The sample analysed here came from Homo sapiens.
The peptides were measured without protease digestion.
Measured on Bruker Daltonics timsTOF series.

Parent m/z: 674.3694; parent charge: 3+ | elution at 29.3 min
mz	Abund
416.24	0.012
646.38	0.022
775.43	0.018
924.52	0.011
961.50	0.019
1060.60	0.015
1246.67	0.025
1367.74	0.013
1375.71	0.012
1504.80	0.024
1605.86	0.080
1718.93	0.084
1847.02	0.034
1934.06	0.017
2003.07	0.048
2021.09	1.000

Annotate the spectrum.
y6 = 646.38, y7 +E = 775.43, y8 +W = 961.50, y11 +RIH = 1367.74, y12 +H = 1504.80, y13 +T = 1605.86, y14 +I = 1718.93, y16 +SK = 1934.06, b4 = 416.24, b9 = 1060.60, b10 +W = 1246.67, b11 +E = 1375.71, p = 2021.09

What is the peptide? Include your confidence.
SSKITHRIHWESASLLR
Posterior probability: 99%

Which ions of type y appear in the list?
y6, y7, y8, y11, y12, y13, y14 and y16.

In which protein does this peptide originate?
Complement C3 (C3, P01024), residues 1304 to 1320.